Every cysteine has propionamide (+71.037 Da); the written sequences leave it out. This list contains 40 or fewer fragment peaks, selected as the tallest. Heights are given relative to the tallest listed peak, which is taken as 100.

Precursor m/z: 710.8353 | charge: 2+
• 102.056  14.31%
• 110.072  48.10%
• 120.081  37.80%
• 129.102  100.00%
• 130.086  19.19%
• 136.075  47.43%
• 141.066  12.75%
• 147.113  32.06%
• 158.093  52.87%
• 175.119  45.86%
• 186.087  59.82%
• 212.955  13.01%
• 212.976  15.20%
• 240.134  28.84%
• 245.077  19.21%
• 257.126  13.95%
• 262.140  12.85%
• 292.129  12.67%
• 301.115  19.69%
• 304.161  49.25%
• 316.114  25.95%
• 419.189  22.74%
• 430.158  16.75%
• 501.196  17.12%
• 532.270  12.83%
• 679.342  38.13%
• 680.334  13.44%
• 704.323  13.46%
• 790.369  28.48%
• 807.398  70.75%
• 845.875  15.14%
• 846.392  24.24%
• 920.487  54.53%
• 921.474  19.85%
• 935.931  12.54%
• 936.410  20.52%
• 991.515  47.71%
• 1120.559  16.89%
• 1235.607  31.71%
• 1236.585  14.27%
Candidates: {"NADEAIQFIN[Deamidated]ER": "99%"}
PTMs: deamidation on N10
Elemental formula: C60H93N17O23
Monoisotopic mass: 1419.6630 Da
Intensity explained: 58%
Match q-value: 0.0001
Source protein: Aldehyde dehydrogenase family 3 member A2 (ALDH3A2, A0A3Q1LJ52)
Species: Bos taurus
Order not shown by the fragments: N1-A2
Ion assignments: Imm-E at 102.056 | Imm-F at 120.081 | a2 at 158.093 | y1 at 175.119 | b2 at 186.087 | internal DE at 245.077 | b3 at 301.115 | y2 at 304.161 | internal ADE at 316.114 | y3 at 419.189 | b4 at 430.158 | b5 at 501.196 | y4 at 532.270 | y5 at 679.342 | y6-NH3 at 790.369 | y6 at 807.398 | y7 at 920.487 | y8 at 991.515 | y9 at 1120.559 | y10 at 1235.607

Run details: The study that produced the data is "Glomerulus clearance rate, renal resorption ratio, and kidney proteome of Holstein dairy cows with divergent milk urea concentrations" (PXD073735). The sample analysed here came from Bos taurus. Peptides were generated by digestion with trypsin. Instrument for these spectra: Q Exactive HF.